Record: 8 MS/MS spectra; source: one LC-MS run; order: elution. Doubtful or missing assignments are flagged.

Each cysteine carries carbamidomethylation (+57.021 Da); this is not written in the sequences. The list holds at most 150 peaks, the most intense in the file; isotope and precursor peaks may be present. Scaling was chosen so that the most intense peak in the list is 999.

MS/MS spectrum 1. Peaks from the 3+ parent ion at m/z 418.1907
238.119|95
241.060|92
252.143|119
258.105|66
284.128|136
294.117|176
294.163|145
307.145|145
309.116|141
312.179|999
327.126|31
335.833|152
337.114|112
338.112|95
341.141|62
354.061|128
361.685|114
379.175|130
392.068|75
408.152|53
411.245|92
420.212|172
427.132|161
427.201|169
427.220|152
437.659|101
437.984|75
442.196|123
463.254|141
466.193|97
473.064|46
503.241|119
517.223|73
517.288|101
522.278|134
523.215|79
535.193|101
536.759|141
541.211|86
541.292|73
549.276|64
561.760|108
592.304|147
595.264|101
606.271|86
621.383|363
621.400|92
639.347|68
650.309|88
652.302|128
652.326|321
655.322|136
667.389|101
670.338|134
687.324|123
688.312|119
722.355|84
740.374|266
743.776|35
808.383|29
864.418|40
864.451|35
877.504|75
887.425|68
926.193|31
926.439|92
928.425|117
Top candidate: DGGPDAAEIDHR
Estimated probability: 0.90
Runners-up: -
Theoretical neutral mass: 1251.5480 Da
Fragment assignments: 309.116 b4-H2O, 312.179 y2, 327.126 b4, 361.685 y6-H2O(2+), 427.201 y3, 503.241 y9-H2O(2+), 522.278 y4-H2O, 652.302 y5-NH3, 722.355 y6-H2O, 740.374 y6, 926.439 y8

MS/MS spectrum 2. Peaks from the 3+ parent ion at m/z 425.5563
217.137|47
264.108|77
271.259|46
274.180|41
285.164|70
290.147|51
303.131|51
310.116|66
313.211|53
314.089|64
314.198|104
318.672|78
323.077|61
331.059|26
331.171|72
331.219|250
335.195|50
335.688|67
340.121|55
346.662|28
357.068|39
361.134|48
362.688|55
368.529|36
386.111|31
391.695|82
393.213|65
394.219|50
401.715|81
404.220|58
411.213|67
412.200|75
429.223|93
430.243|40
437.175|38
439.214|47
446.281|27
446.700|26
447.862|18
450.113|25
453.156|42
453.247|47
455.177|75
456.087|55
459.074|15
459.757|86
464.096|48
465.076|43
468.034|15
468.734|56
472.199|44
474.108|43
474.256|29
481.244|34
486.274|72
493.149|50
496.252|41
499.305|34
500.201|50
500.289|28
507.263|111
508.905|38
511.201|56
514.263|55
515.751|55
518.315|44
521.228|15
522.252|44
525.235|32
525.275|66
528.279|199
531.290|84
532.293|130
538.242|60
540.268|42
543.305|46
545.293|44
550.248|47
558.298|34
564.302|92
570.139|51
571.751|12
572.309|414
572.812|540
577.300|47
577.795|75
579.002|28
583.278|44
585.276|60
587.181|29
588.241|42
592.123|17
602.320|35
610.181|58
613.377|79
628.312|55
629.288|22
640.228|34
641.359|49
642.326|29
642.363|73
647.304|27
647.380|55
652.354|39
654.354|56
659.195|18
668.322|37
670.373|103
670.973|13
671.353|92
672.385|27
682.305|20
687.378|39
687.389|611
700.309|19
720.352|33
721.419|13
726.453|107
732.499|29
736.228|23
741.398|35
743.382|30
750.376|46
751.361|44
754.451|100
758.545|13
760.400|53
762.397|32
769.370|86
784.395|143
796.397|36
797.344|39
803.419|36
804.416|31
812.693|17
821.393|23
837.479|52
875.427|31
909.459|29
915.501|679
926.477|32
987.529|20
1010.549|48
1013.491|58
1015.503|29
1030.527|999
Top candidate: MIDLDQIDRR
Estimated probability: 0.99
Runners-up: -
Theoretical neutral mass: 1273.6449 Da
Fragment assignments: 217.137 a2, 313.211 y2-H2O, 331.219 y2, 335.195 y5-H2O(2+), 335.688 y5-NH3(2+), 401.715 y6(2+), 429.223 y3-NH3, 572.309 y9(2+), 572.812 y9(2+) 13C, 687.389 y5, 915.501 y7, 1030.527 y8

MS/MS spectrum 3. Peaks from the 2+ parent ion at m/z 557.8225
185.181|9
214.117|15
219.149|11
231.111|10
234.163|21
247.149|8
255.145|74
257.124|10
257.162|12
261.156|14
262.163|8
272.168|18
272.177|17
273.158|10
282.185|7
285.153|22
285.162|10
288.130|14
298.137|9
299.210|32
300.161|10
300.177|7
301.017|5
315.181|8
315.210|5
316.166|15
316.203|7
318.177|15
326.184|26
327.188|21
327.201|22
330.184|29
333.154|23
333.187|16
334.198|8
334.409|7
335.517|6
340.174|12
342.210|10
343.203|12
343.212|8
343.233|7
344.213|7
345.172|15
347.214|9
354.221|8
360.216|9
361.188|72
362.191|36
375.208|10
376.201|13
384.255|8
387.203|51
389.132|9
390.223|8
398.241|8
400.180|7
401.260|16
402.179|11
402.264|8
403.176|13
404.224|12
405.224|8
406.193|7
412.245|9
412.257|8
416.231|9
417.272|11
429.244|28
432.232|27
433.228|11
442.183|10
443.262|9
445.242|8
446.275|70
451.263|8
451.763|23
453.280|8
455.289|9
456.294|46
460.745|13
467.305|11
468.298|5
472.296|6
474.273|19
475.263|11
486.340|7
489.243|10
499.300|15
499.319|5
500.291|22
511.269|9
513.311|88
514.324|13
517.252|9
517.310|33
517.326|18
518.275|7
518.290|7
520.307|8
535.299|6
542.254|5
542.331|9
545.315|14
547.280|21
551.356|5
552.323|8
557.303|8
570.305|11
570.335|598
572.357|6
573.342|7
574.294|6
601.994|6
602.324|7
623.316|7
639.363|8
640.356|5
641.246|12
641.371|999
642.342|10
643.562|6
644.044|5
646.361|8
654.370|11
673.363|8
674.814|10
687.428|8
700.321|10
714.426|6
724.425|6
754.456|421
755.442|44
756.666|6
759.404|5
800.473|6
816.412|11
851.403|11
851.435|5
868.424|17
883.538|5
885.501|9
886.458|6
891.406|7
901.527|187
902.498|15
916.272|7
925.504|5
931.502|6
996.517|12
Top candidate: GGVFIAGGIAPR
Estimated probability: 0.99
Runners-up: -
Theoretical neutral mass: 1113.6295 Da
Fragment assignments: 214.117 b3, 255.145 y2-NH3, 272.168 y2, 326.184 y3-NH3, 343.203 y3, 361.188 b4, 362.191 b4 13C, 446.275 a5, 451.263 y9(2+), 456.294 y4, 474.273 b5, 513.311 y5, 517.310 a6, 545.315 b6, 570.335 y6, 602.324 b7, 641.371 y7, 754.456 y8, 901.527 y9

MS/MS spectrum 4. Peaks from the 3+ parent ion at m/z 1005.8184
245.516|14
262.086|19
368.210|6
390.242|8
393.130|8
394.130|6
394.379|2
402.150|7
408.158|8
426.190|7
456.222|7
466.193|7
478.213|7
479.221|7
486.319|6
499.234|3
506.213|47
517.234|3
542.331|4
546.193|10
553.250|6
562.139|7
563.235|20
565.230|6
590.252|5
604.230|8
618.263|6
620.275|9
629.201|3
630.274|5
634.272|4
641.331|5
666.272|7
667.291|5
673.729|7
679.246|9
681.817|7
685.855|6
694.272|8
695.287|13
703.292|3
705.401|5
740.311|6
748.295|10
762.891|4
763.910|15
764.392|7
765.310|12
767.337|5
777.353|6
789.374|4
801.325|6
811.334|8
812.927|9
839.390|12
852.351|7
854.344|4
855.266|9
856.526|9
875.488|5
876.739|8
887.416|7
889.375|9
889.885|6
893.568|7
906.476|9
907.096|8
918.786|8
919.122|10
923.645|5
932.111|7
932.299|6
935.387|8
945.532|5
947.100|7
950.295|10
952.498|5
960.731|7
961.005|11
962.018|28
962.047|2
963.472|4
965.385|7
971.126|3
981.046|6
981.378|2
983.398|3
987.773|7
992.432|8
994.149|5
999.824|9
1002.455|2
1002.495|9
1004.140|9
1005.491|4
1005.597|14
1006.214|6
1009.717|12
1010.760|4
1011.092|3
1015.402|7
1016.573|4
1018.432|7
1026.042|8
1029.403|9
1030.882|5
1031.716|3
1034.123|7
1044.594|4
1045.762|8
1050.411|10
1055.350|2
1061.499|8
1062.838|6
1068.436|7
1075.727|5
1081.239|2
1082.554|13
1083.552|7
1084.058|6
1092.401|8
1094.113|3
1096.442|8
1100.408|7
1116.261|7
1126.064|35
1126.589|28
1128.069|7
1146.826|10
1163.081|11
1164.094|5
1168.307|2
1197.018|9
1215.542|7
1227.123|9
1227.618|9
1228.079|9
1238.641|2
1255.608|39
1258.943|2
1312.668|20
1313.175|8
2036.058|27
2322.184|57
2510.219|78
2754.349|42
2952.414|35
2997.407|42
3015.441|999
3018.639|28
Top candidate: NM(ox)MLGMASQDPSLVGVRPNGQDDTPQLK
Estimated probability: 0.85
Runners-up: -
Theoretical neutral mass: 3014.4260 Da
Fragment assignments: 262.086 b2, 393.130 b3, 478.213 a4, 499.234 b5-CH4SO, 506.213 b4, 563.235 b5, 630.274 b6-CH4SO, 694.272 b6, 748.295 b7-NH3, 762.891 y14(2+), 765.310 b7, 852.351 b8, 918.786 y26(3+), 919.122 y26(3+) 13C, 952.498 y18-NH3(2+), 961.005 y18(2+), 999.824 parent-H2O(3+), 1082.554 y20(2+), 1126.064 y21(2+), 1215.542 b23(2+), 1227.123 y23(2+), 1227.618 y23(2+) 13C, 1255.608 y24(2+), 2036.058 y19, 2322.184 y22, 2510.219 y24, 2754.349 y26, 3015.441 parent

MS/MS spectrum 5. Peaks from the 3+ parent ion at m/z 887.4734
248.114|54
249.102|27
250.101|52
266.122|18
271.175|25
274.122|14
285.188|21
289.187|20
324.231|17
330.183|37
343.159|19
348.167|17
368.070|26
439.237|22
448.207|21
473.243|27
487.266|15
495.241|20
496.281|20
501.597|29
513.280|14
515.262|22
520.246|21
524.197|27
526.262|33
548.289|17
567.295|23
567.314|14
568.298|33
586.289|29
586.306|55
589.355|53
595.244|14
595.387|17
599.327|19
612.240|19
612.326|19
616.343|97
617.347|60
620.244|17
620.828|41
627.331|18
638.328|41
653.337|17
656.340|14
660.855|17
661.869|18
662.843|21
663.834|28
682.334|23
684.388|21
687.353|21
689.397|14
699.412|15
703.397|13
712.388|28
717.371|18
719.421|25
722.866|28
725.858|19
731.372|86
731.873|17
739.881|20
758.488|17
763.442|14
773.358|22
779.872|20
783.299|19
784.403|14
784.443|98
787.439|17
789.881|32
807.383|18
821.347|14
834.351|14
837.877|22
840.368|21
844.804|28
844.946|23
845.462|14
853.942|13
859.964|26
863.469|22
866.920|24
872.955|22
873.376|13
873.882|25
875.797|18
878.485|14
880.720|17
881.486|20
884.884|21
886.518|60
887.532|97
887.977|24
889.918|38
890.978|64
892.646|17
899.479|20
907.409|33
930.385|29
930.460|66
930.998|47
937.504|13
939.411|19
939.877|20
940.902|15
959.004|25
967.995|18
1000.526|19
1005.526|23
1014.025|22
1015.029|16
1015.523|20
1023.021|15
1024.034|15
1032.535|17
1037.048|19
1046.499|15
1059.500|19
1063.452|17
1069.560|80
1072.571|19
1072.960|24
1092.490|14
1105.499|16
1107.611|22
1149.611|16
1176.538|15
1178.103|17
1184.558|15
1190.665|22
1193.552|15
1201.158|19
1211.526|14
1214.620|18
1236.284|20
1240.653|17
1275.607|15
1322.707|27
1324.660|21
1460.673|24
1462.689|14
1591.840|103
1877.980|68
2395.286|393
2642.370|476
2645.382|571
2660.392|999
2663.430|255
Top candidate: QHPILHIDNTATHLGLDPAPVMAAK
Estimated probability: 0.90
Runners-up: -
Theoretical neutral mass: 2659.3904 Da
Fragment assignments: 248.114 b2-H2O, 249.102 b2-NH3, 266.122 b2, 271.175 y3-H2O, 274.122 internal MAA, 289.187 y3, 324.231 internal PIL, 343.159 internal IDN, 526.262 b9-NH3(2+), 567.295 internal PAPVMA, 589.355 b5, 599.327 y6-NH3, 616.343 y6, 617.347 y6 13C, 620.828 b11(2+), 662.843 b12-NH3(2+), 689.397 internal PILHID, 731.372 b13-NH3(2+), 731.873 b13-NH3(2+) 13C, 739.881 b13(2+), 784.443 y8, 844.946 y17-H2O(2+), 853.942 y17(2+), 872.955 b16-NH3(2+), 881.486 b16(2+), 899.479 y9, 930.460 b17-NH3(2+), 937.504 b8-NH3, 959.004 y19-H2O(2+), 967.995 y19(2+), 1014.025 b19-H2O(2+), 1023.021 b19(2+), 1069.560 y11, 1149.611 y22(2+), 1178.103 b22-NH3(2+), 1240.653 b11, 1324.660 b12-NH3, 1591.840 b14, 2395.286 y23, 2660.392 parent

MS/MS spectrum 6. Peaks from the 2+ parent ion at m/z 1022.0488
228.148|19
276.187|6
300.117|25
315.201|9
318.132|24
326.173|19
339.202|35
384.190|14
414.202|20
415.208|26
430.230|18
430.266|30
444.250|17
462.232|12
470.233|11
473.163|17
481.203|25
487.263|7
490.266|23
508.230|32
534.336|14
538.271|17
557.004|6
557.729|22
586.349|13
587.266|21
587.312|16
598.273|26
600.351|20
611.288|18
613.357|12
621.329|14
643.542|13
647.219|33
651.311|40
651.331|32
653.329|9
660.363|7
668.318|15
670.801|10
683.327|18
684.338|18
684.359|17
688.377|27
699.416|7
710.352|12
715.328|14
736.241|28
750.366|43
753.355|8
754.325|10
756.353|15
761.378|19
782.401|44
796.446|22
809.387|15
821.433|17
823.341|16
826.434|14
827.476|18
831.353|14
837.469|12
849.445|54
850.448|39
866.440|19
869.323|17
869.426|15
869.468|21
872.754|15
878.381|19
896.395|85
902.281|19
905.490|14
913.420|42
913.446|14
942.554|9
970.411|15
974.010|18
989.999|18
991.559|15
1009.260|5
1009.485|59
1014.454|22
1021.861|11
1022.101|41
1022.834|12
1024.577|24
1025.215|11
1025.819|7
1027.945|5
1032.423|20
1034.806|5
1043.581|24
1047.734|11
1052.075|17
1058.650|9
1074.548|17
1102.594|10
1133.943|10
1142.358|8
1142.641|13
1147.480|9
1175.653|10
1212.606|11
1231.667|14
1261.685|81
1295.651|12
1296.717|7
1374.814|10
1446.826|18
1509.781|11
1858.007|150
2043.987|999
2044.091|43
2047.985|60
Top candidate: ANPEVSAISPQISGSAFLVR
Estimated probability: 0.90
Runners-up: -
Theoretical neutral mass: 2042.0797 Da
Fragment assignments: 534.336 y4, 598.273 b6, 651.311 b7-H2O, 782.401 b8, 869.426 b9, 1261.685 y12, 1509.781 b16, 1858.007 y18

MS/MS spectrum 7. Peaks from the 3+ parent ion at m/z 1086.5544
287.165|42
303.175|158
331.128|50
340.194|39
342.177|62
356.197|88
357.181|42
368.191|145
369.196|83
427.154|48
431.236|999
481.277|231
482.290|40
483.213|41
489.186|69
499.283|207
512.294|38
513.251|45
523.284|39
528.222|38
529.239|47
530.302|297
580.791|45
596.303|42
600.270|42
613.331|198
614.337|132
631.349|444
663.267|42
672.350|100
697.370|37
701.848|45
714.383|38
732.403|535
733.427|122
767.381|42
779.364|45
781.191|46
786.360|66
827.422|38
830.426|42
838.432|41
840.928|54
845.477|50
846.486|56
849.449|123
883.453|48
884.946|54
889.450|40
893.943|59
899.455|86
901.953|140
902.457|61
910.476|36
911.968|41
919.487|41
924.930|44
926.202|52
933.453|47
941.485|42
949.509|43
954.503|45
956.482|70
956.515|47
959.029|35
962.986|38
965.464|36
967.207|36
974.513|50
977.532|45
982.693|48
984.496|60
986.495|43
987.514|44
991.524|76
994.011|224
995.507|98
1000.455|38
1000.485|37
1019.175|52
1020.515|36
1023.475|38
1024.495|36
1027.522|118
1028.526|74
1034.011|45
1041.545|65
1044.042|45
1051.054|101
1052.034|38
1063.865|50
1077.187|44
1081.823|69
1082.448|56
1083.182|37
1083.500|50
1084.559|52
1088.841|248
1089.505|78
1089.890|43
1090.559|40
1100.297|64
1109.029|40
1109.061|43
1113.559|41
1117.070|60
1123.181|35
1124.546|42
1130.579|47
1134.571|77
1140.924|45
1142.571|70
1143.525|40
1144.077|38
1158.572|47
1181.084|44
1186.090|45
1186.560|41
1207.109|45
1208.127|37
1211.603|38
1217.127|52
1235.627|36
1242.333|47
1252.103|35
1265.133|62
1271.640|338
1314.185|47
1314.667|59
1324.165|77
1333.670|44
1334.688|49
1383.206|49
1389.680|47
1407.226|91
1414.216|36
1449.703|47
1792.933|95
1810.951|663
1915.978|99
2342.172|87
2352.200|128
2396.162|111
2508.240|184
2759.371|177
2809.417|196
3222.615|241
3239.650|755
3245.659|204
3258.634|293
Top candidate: ALNSINTNAGAMIALQNLNGTNSELTTVQQR
Estimated probability: 0.99
Runners-up: -
Theoretical neutral mass: 3256.6470 Da
Fragment assignments: 303.175 y2, 342.177 internal NLN, 368.191 b4-H2O, 431.236 y3, 481.277 b5-H2O, 499.283 b5, 512.294 y4-H2O, 530.302 y4, 596.303 b6-NH3, 613.331 b6, 614.337 b6 13C, 631.349 y5, 714.383 b7, 732.403 y6, 845.477 y7, 899.455 b9, 901.953 y16(2+), 902.457 y16(2+) 13C, 956.482 b10, 956.515 y8-H2O, 974.513 y8, 994.011 y18(2+), 1027.522 b11, 1028.526 b11 13C, 1041.545 y19-H2O(2+), 1142.571 y21-H2O(2+), 1158.572 b12, 1207.109 y23-NH3(2+), 1271.640 b13, 1314.185 y25-H2O(2+), 1314.667 y25-NH3(2+), 1333.670 y12, 1792.933 b18-H2O, 1810.951 b18, 1915.978 y17, 2342.172 y22-NH3, 2396.162 b24-NH3, 2508.240 b25-H2O, 2759.371 y26, 2809.417 b28-H2O

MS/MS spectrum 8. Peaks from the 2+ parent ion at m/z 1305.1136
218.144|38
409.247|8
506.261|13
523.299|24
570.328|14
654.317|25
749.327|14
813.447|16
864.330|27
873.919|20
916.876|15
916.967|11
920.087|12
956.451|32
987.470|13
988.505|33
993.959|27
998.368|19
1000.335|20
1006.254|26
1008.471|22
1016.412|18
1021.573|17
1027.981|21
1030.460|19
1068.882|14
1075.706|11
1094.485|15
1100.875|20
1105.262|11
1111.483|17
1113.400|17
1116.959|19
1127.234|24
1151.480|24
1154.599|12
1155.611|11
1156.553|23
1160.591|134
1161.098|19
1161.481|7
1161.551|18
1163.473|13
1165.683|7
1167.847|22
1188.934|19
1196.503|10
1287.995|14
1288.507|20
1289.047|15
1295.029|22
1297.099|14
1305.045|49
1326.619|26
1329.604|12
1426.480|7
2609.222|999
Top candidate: TPPLNMTGSGEVVAAASAFNMMQER
Estimated probability: 0.60
Runners-up: -
Fragment assignments: 409.247 b4, 506.261 b5-NH3, 654.317 b6, 956.451 b10, 1326.619 y12, 2609.222 parent

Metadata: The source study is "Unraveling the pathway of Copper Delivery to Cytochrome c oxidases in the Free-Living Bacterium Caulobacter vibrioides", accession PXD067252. Sampled organism(s): Caulobacter vibrioides NA1000. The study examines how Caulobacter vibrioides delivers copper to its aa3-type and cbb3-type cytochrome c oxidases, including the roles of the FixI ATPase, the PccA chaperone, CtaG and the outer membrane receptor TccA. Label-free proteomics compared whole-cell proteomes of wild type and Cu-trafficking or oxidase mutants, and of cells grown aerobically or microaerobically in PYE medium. Experimental condition: strain: NA1000; material: whole cells. Digestion: trypsin. Measured on timsTOF Pro.